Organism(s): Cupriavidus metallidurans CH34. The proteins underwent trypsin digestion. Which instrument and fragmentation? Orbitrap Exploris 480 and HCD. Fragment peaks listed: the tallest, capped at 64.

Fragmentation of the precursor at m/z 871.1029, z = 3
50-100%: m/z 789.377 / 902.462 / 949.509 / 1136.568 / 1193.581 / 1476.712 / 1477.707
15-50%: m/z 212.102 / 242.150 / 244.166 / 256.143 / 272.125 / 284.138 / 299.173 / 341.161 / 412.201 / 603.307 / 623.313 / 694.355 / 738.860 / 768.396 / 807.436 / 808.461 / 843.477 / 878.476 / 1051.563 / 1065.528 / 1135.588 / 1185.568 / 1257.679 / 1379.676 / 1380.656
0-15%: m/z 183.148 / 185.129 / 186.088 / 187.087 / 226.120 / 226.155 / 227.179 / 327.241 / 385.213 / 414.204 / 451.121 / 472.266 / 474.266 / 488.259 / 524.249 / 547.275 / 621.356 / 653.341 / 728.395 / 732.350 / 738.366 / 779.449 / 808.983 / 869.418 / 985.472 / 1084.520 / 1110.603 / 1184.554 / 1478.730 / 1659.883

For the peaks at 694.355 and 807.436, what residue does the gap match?
Peak-to-peak difference 113.081; matches leucine or isoleucine (L/I), residue mass 113.084.

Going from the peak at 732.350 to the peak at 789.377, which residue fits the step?
Gap of 57.027 observed, consistent with residue mass 57.021 for glycine (G).

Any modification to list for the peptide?
Yes, specifically deamidation on N2.

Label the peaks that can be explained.
185.129 is internal AI | 256.143 is internal WP-CO | 284.138 is internal WP | 341.161 is internal PWG | 412.201 is internal PWGA | 474.266 is y4 | 524.249 is b5 | 603.307 is y5 | 623.313 is b6 | 694.355 is b7 | 732.350 is y6 | 738.366 is b14++ | 738.860 is y13++ | 789.377 is y7 | 807.436 is b8 | 878.476 is b9 | 902.462 is y8 | 949.509 is b10 | 1065.528 is y9 | 1135.588 is b11 | 1136.568 is y10 | 1193.581 is y11 | 1379.676 is y12 | 1476.712 is y13 | 1477.707 is y13 iso1

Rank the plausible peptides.
GN(deam)TIHVAIAAWPWGAYLGEEGLER (0.95)

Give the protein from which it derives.
Branched-chain-amino-acid aminotransferase (ilvE, Q1LR47), residues 115 to 138.

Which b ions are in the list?
b5, b6, b7, b8, b9, b10, b11 and b14.

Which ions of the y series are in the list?
y4, y5, y6, y7, y8, y9, y10, y11, y12 and y13.